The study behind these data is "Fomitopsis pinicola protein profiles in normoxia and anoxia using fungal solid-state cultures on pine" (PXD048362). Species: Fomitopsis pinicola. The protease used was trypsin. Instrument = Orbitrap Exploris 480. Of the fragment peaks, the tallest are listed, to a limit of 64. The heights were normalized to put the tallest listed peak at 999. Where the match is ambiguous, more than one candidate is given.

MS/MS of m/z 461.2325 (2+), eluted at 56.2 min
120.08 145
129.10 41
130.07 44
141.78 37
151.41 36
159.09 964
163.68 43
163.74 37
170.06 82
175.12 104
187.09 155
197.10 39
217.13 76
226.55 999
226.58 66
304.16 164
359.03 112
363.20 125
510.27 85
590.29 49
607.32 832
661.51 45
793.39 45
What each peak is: 120.08 immonium F, 159.09 immonium W, 175.12 y1, 304.16 y5 2+, 363.20 y3, 510.27 y4, 590.29 y5-NH3, 607.32 y5
Proposed peptide: GAWPFSTR
Assignment confidence: 99%
PTMs: none; Calculated monoisotopic mass: 920.4505 Da; Error: -0.0 ppm; Matched intensity: 57%; Bond coverage: 4 of 7; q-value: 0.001; Precursor neutral mass: 920.450 Da